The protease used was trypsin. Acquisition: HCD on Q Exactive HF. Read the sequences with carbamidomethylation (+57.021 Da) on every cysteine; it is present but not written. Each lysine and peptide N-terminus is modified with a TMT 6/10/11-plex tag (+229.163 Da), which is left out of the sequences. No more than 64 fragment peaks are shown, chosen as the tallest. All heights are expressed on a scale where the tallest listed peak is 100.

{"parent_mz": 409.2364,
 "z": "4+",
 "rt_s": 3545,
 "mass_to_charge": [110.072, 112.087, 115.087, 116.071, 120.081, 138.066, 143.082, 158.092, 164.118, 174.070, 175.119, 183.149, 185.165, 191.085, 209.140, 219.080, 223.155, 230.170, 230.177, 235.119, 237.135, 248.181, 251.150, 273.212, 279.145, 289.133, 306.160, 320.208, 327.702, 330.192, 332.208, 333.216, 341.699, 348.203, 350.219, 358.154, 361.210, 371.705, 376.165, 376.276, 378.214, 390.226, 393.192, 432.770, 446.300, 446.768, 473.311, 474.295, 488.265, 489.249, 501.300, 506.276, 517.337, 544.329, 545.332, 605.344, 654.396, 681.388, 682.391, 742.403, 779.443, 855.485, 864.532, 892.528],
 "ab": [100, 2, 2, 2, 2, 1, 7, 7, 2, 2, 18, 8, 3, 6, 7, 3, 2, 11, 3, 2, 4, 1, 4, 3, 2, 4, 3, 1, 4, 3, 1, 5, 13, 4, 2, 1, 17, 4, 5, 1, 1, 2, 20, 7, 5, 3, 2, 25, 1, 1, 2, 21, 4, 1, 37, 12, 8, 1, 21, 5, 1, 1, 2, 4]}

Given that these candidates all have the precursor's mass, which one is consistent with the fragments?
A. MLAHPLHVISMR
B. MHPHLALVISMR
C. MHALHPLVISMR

Choose A, MLAHPLHVISMR.

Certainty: firm
Labelled peaks:
m/z 110.072: immonium H
m/z 112.087: immonium R-NH3
m/z 158.092: y1-NH3
m/z 175.119: y1
m/z 191.085: int. SM-CO
m/z 209.140: int. HV-CO
m/z 219.080: int. SM
m/z 223.155: int. LH-CO
m/z 230.170: cleaved tag
m/z 235.119: int. HP
m/z 237.135: int. HV
m/z 251.150: int. LH
m/z 289.133: y2-NH3
m/z 306.160: y2
m/z 333.216: a1
m/z 341.699: b4^2
m/z 348.203: int. HPL
m/z 350.219: int. LHV
m/z 361.210: b1
m/z 371.705: y6^2
m/z 376.165: y3-NH3
m/z 390.226: b5^2
m/z 393.192: y3
m/z 446.300: a2
m/z 446.768: b6^2
m/z 474.295: b2
m/z 488.265: y4-H2O
m/z 489.249: y4-NH3
m/z 506.276: y4
m/z 517.337: a3
m/z 545.332: b3
m/z 605.344: y5
m/z 654.396: a4
m/z 682.391: b4
m/z 742.403: y6
m/z 779.443: b5
m/z 855.485: y7
m/z 864.532: a6
m/z 892.528: b6